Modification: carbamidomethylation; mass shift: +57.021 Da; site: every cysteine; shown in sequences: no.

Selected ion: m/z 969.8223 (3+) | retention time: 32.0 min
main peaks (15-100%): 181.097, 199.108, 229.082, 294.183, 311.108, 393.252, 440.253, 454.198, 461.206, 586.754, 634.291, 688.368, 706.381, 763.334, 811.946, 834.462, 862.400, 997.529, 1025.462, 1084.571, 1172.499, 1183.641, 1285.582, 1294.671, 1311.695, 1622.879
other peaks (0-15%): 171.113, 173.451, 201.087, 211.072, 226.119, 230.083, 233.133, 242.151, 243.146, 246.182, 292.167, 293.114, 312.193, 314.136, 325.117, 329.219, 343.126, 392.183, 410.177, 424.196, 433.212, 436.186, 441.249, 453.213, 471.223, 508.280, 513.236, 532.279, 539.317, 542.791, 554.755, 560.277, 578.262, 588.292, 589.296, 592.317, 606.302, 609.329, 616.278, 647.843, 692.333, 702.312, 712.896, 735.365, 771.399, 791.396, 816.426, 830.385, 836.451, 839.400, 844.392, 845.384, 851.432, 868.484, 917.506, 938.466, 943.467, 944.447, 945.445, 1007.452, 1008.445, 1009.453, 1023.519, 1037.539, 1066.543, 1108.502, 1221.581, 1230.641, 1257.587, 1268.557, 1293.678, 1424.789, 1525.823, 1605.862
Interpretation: (+26)-DSNKYEVYM(ox)LPTLQVSYKPTDFVK, 90%
Theoretical neutral mass: 2906.4412 Da; Precursor mass error: +1.3 ppm; Cleavages seen: 21 of 23; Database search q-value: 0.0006; Protein: Major outer membrane protein (HMPREF0397_1003, D5RCR8); Residues: 308-331; Precursor neutral mass: 2906.445 Da
Interpreted peaks:
* 246.182 = y2
* 393.252 = y3
* 508.280 = y4
* 609.329 = y5
* 706.381 = y6
* 834.462 = y7
* 997.529 = y8
* 1084.571 = y9
* 542.791 = y9 2+
* 1183.641 = y10
* 592.317 = y10 2+
* 1311.695 = y11
* 1424.789 = y12
* 712.896 = y12 2+
* 1525.823 = y13
* 1622.879 = y14
* 811.946 = y14 2+
* 868.484 = y15 2+
* 229.082 = b2
* 343.126 = b3
* 471.223 = b4
* 634.291 = b5
* 763.334 = b6
* 862.400 = b7
* 1025.462 = b8
* 513.236 = b8 2+
* 1172.499 = b9
* 586.754 = b9 2+
* 1285.582 = b10
* 688.368 = y6-H2O
* 1066.543 = y9-H2O
* 1293.678 = y11-H2O
* 1294.671 = y11-NH3
* 647.843 = y11-NH3 2+
* 1605.862 = y14-NH3
* 211.072 = b2-H2O
* 325.117 = b3-H2O
* 453.213 = b4-H2O
* 454.198 = b4-NH3
* 616.278 = b5-H2O
* 844.392 = b7-H2O
* 845.384 = b7-NH3
* 1007.452 = b8-H2O
* 1008.445 = b8-NH3
* 1108.502 = b9-CH4SO
* 1221.581 = b10-CH4SO
* 1268.557 = b10-NH3
* 201.087 = a2
* 1257.587 = a10
* 171.113 = int. PT-CO
* 181.097 = int. PT-H2O
* 199.108 = int. PT
* 242.151 = int. LQ
* 243.146 = int. NK
* 292.167 = int. KY
* 293.114 = int. YE
* 294.183 = int. LPT-H2O
* 311.108 = int. YM(ox)
* 312.193 = int. LPT
* 314.136 = int. PTD
* 392.183 = int. YEV
* 410.177 = int. VYM(ox)
* 440.253 = int. PTLQ
* 461.206 = int. PTDF
* 539.317 = int. PTLQV
* 560.277 = int. PTDFV

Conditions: Taxonomy: Fusobacterium nucleatum subsp. nucleatum ATCC 23726. Sample conditions: strain: ATCC 23726. Digestion of the proteins employed trypsin. Precursors were fragmented using HCD; instrument: Orbitrap Fusion.